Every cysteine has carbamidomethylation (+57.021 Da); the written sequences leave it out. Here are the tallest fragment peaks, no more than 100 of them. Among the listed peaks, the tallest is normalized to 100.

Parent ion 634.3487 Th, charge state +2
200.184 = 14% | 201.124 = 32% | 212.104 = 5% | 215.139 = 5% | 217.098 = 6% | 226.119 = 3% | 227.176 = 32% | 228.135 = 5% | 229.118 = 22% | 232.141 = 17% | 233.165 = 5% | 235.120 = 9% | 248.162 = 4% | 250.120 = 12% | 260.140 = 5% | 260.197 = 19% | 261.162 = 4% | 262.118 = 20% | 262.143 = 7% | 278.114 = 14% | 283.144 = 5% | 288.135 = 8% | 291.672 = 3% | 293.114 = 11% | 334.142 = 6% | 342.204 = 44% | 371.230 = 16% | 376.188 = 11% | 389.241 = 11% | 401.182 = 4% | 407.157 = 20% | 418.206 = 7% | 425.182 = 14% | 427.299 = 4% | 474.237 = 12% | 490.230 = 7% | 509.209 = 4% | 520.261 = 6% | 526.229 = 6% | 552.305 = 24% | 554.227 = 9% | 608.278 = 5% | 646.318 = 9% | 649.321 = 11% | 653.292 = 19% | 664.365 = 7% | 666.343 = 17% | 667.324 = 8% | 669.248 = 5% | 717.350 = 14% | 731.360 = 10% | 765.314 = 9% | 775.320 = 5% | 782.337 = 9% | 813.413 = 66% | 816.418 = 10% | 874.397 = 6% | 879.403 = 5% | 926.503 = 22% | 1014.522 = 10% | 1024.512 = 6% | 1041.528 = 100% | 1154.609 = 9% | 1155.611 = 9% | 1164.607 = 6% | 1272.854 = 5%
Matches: {"LIDIFNYELK": 0.90}
Modified residues: none
Elemental formula: C61H94N12O17
Explained intensity: 66%
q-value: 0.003
Cleavage: one end was not made by the enzyme
Residues whose order the peaks leave open: L9-K10
Peak assignments: {"int. ID-CO": 201.124, "b2+": 227.176, "int. ID": 229.118, "int. IF-CO": 233.165, "int. NY-CO": 250.120, "y2+": 260.197, "int. IF": 261.162, "int. FN": 262.118, "int. NY": 278.114, "int. YE": 293.114, "b3+": 342.204, "y3-H2O+": 371.230, "int. DIF": 376.188, "y3+": 389.241, "int. NYE": 407.157, "int. FNY": 425.182, "int. DIFN": 490.230, "y4+": 552.305, "int. FNYE": 554.227, "y5-NH3+": 649.321, "y5+": 666.343, "y6+": 813.413, "y7+": 926.503, "y8-NH3+": 1024.512, "y8+": 1041.528, "y9+": 1154.609, "y9+ iso1": 1155.611}

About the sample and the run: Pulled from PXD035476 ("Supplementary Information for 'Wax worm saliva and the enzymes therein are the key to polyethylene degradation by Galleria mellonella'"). This one is from Galleria mellonella. The sample: material: saliva; time: larva; medium: beeswax. The protease here was trypsin. Source instrument: Q Exactive HF.